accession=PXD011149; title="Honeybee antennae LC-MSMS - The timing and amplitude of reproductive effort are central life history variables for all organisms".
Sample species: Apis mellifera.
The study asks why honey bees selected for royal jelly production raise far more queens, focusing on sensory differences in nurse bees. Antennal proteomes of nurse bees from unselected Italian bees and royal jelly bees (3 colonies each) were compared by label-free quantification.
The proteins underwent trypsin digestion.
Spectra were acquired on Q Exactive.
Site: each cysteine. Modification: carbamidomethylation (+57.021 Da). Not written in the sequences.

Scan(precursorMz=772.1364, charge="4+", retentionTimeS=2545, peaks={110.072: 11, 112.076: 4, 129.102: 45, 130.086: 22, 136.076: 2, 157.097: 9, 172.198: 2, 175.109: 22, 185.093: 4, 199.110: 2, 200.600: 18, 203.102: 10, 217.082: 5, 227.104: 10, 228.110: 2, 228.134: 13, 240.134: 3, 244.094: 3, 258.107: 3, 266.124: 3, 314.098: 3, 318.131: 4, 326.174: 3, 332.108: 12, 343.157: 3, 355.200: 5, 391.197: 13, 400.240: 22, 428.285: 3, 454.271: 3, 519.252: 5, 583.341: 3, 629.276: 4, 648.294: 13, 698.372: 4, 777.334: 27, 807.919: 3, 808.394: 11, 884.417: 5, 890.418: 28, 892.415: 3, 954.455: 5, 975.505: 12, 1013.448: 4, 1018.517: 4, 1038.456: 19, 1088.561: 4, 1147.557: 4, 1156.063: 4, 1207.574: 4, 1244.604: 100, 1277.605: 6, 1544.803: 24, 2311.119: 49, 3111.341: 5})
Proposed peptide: TTDTDLKPEVDQKEQIPEKLEESQER
Match probability: 90%
Theoretical neutral mass: 3084.5099 Da; Precursor error: +2.1 ppm; Explained intensity: 51%; Cleavages seen: 10 of 25; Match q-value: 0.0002; From protein: Microtubule-associated protein futsch (LOC725131, A0A7M7SP15); Residues: 1104-1129; Taxon: Apis mellifera; Precursor neutral mass: 3084.516 Da; Residues whose order the peaks leave open: T4-K7, P8-I16, S23-R26
Peak labels:
y10 1244.604
y19 2311.119
y7 890.418
y6 777.334
a2 175.109
y5 648.294
DTD internal 332.108
PE internal 227.104
b2 203.102
TD internal 217.082
y4 519.252
b3 318.131
y19(2+) 1156.063
y9 1147.557
y8 1018.517
b2-18 185.093
b6-18 629.276
DTD-18 internal 314.098
DQ internal 244.094
EQ internal 258.107